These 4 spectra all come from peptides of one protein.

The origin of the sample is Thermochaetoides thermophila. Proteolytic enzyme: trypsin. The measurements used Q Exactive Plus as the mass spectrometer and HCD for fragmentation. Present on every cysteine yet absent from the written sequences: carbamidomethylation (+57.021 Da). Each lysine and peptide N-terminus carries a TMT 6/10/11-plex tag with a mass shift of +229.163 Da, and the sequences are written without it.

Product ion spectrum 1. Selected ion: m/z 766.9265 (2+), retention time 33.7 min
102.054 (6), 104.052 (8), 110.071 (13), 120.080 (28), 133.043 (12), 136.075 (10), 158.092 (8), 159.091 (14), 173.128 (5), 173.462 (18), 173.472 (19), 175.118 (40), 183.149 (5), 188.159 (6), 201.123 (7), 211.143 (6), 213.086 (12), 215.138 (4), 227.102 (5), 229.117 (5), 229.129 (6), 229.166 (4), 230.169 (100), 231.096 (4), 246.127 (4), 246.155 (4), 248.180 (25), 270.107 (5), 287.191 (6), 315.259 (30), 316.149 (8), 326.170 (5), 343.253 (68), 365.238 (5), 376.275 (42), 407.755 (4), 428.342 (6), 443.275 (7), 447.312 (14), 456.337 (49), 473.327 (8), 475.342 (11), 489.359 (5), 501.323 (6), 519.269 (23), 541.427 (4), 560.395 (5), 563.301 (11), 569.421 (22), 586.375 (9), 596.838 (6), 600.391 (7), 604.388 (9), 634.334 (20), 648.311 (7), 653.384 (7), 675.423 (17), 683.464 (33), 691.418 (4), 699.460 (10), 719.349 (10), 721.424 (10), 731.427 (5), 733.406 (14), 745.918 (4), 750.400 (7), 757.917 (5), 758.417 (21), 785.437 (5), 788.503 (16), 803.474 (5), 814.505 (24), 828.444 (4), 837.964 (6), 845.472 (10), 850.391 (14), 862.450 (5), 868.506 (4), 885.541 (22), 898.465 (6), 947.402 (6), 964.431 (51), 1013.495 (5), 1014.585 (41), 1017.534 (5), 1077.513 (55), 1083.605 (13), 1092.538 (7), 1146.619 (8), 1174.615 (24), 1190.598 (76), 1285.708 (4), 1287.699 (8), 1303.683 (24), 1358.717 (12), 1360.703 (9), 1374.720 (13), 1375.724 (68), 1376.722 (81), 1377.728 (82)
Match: LLLNMAECIAR
Est. probability: 99%
Alternative assignments: none found
Labelled peaks:
mz,ion
102.054,Imm-E
104.052,Imm-M
133.043,Imm-C(cam)
158.092,y1-17
175.118,y1
229.129,y2-17
230.169,tag ion
246.155,y2
315.259,a1
316.149,y5-17^2
343.253,b1
428.342,a2
456.337,b2
519.269,y4
541.427,a3
569.421,b3
648.311,y5
683.464,b4
719.349,y6
757.917,prec-18^2
758.417,prec-17^2
814.505,b5
850.391,y7
868.506,b6-17
885.541,b6
947.402,y8-17
964.431,y8
1014.585,b7
1077.513,y9
1146.619,a8
1174.615,b8
1190.598,y10
1287.699,b9

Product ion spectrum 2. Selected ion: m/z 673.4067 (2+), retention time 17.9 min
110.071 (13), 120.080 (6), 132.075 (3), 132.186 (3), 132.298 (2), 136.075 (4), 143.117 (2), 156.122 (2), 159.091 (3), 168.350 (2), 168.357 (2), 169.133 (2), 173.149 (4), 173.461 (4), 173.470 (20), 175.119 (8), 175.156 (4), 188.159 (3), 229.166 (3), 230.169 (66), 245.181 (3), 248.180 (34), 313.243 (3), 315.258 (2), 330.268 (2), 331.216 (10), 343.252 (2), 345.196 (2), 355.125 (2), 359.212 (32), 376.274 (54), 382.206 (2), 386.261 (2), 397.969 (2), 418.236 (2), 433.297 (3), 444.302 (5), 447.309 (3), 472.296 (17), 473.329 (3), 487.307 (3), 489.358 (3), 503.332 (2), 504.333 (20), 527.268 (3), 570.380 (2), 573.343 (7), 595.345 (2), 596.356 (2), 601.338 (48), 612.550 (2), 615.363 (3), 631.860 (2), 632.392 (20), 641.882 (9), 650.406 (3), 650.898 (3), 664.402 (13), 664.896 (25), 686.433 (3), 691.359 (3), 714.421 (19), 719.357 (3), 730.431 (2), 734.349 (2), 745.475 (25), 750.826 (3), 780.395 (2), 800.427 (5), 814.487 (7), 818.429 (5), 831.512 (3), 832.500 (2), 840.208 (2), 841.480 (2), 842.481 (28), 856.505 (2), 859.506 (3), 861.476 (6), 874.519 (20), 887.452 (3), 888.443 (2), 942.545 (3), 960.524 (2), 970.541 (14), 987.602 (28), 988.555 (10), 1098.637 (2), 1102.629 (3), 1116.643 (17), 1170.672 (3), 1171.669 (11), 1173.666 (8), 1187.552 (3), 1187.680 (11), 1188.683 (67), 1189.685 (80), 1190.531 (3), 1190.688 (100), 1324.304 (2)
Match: ELELQQK
Est. probability: 99%
Alternative assignments: none found
Labelled peaks:
mz,ion
230.169,tag ion
331.216,a1
359.212,b1
376.274,y1
444.302,a2
472.296,b2
487.307,y2-17
504.333,y2
573.343,a3
601.338,b3
615.363,y3-17
632.392,y3
664.402,prec-18^2
664.896,prec-17^2
714.421,b4
745.475,y4
814.487,a5
842.481,b5
856.505,y5-18
874.519,y5
942.545,a6
970.541,b6
987.602,y6

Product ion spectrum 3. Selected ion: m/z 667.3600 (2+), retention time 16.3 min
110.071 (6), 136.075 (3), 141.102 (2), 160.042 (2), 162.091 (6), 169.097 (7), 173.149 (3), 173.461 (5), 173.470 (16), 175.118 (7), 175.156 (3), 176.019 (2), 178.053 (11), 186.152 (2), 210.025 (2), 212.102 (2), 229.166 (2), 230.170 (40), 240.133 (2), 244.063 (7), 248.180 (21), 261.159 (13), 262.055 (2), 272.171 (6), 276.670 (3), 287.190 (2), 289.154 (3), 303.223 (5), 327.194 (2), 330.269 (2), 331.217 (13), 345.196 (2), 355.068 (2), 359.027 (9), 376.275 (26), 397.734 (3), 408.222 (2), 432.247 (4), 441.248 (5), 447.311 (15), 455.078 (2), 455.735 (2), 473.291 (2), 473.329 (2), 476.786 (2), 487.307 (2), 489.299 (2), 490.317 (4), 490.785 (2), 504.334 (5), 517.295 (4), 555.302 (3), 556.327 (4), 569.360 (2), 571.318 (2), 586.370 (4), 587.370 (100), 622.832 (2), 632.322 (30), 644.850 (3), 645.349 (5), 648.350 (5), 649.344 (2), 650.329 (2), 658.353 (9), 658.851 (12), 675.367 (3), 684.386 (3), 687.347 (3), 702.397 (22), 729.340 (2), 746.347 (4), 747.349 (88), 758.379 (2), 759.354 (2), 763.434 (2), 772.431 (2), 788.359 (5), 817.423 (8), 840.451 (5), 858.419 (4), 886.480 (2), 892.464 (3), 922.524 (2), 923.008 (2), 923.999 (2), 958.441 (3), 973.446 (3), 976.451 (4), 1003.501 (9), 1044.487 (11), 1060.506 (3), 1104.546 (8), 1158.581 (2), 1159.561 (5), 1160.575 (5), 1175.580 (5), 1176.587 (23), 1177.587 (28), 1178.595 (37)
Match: TWDDPNK
Est. probability: 99%
Alternative assignments: none found
Labelled peaks:
mz,ion
212.102,internal PN
230.170,tag ion
303.223,a1
331.217,b1
376.275,y1
473.291,y2-17
489.299,a2
490.317,y2
517.295,b2
569.360,y3-18
587.370,y3
632.322,b3
658.353,prec-18^2
658.851,prec-17^2
684.386,y4-18
702.397,y4
729.340,b4-18
747.349,b4
817.423,y5
958.441,b6
1003.501,y6

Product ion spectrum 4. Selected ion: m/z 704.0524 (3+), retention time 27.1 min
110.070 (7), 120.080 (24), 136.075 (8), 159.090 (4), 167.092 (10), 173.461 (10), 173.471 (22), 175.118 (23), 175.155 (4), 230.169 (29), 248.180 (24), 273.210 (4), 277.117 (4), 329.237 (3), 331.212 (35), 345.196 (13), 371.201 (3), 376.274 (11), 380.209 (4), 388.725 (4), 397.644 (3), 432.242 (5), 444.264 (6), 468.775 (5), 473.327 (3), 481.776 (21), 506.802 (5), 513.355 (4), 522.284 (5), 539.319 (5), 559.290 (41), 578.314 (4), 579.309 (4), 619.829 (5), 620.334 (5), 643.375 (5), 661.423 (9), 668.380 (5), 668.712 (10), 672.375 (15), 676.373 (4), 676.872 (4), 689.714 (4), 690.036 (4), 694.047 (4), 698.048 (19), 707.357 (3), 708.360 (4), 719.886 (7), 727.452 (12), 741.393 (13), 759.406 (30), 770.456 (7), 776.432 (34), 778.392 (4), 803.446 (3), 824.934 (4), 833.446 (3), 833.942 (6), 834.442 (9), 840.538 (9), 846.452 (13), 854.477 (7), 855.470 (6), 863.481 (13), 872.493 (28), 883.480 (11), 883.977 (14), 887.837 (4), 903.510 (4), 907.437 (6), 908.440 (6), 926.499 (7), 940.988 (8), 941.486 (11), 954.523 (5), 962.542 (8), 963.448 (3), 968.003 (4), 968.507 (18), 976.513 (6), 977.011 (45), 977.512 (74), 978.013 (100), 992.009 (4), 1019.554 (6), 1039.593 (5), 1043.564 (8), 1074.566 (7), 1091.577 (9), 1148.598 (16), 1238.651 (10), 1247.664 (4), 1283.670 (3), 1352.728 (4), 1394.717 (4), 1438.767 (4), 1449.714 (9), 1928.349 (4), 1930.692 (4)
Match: DVDISLFEVSDKER
Est. probability: 99%
Alternative assignments: none found
Labelled peaks:
mz,ion
120.080,Imm-F
175.118,y1
230.169,tag ion
277.117,internal FE
331.212,y3^2
345.196,b1
380.209,y4-17^2
388.725,y4^2
432.242,y5^2
444.264,b2
481.776,y6^2
559.290,b3
619.829,y8^2
620.334,y8^2 13C
661.423,y3
672.375,b4
676.373,y9^2
676.872,y9^2 13C
698.048,prec-18^3
719.886,y10^2
741.393,b5-18
759.406,b5
824.934,y12-18^2
833.942,y12^2
834.442,y12^2 13C
846.452,y5-17
854.477,b6-18
863.481,y5
872.493,b6
883.480,y13^2
883.977,y13^2 13C
962.542,y6
968.507,b13^2
1019.554,b7
1074.566,y7-17
1091.577,y7
1148.598,b8
1238.651,y8
1247.664,b9
1438.767,y10
1449.714,b11

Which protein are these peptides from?
Non-specific serine/threonine protein kinase (CTHT_0029300, G0S842, Chaetomium thermophilum).